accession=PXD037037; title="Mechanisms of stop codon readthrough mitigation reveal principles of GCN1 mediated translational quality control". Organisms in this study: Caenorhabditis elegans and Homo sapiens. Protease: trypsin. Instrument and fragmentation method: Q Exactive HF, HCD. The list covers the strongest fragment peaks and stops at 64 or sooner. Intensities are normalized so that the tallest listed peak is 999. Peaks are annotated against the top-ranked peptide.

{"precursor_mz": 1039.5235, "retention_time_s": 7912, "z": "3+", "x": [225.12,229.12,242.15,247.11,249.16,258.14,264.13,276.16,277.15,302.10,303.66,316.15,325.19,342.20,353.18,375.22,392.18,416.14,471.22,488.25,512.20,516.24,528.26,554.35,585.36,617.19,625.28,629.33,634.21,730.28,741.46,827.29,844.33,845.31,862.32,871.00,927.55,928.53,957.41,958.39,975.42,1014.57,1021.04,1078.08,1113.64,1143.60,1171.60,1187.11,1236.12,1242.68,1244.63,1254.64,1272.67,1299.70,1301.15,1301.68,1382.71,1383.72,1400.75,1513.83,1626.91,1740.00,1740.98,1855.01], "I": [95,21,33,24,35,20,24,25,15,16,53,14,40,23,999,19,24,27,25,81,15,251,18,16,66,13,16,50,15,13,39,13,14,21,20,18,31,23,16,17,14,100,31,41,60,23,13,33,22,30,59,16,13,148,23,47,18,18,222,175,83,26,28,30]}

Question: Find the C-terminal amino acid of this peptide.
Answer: Lysine, written K.

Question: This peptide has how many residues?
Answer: Length: 27 residues.

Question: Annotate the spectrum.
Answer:
y2 +EK	276.16
y3 +V	375.22
y5 +PL	585.36
y6 +R	741.46
y7 +W	927.55
y8 +S	1014.57
y9 +V	1113.64
y10 +E	1242.68
y11 +G	1299.70
y12 +T	1400.75
y13 +L	1513.83
y14 +L	1626.91
y15 +L	1740.00
y16 +D	1855.01
y18^2 +GE	1021.04
y19^2 +N	1078.08
y20^2 +M	1143.60
y21^2 +S	1187.11
y22^2 +D	1244.63
y23^2 +L	1301.15
y24^2 +Y	1382.71
b2 +(-17.03)-QI	225.12
b3 +Q	353.18
b4 +Y	516.24
b5 +L	629.33
y2-H2O	258.14
y12-NH3	1383.72
y22-NH3^2	1236.12
a3	325.19
a4	488.25
int(LD)	229.12
int(IQ)	242.15
int(YL-CO)	249.16
int(YL)	277.15
int(GED)	302.10
int(LDS)	316.15
int(DLL)	342.20
int(YLD)	392.18
int(NGED)	416.14

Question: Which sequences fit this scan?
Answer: (-17.03)-QIQYLDSMNGEDLLLTGEVSWRPLVEK, high

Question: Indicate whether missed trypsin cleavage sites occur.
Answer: None were missed.

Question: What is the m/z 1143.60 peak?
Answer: What appears at m/z 1143.60 is y20^2, namely the last 20 residues (MNGEDLLLTGEVSWRPLVEK), charge 2+.